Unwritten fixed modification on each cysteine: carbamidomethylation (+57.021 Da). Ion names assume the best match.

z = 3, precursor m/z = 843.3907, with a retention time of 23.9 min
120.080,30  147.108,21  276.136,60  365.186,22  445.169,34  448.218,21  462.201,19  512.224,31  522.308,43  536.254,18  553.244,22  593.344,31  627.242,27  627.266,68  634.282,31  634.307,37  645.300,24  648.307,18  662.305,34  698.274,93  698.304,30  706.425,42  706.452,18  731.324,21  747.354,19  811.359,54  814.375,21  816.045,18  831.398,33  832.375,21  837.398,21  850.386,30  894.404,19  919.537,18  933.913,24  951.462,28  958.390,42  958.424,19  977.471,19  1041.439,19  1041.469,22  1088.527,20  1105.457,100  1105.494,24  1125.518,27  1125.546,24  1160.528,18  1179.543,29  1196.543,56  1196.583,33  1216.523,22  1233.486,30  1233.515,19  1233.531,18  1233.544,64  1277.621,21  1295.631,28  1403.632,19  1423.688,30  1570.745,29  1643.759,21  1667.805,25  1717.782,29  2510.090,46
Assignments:
147.108 → y1 +K
512.224 → y4 +M[Dioxidation]AM
627.242 → y5 +D
698.274 → y6 +A
811.359 → y7 +L
958.390 → y8 +M[Oxidation]
1105.457 → y9 +F
553.244 → y9++
1233.531 → y10 +Q
1403.632 → y12 +AV
933.913 → y16++
276.136 → b2 +QF
462.201 → b4 +GE
662.305 → b6 +SI
850.386 → b8 +ST
1125.518 → b10 +FQ
1196.543 → b11 +A
1295.631 → b12 +V
1423.688 → b13 +Q
1570.745 → b14 +F
1717.782 → b15 +M[Oxidation]
894.404 → y8-CH4SO
1041.469 → y9-CH4SO
1216.523 → y10-NH3
831.398 → y14-NH3++
445.169 → b4-NH3
645.300 → b6-NH3
731.324 → b7-H2O
832.375 → b8-H2O
1179.543 → b11-NH3
1277.621 → b12-H2O
634.307 → a6
837.398 → precursor-H2O+++
448.218 → int TFQA
536.254 → int QFM[Oxidation]L
120.080 → imm. F
First choice: QFGESISTFQAVQFM[Oxidation]LADM[Dioxidation]AMK
Confidence: tentative
Also possible: QFGESISTFQAVQFM[Oxidation]LADMAM[Dioxidation]K - doubtful
The peaks do not settle the modification site.

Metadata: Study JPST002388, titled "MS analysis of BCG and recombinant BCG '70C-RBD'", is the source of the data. The study checks expression of a recombinant fusion protein (MPB70 C-terminal region with the SARS-CoV-2 spike receptor-binding domain) in Mycobacterium bovis BCG. Culture filtrate and cell lysate of parental BCG and recombinant BCG 70C-RBD were separated by SDS-PAGE, and bands near 40 and 60 kDa were analysed by LC-MS/MS. Sample details: organism: Mycobacterium bovis BCG; medium: Sauton medium; extract: SDS-PAGE gel band, in-gel trypsin digest. The enzyme used for digestion was trypsin. Note that the instrument was TripleTOF 5600.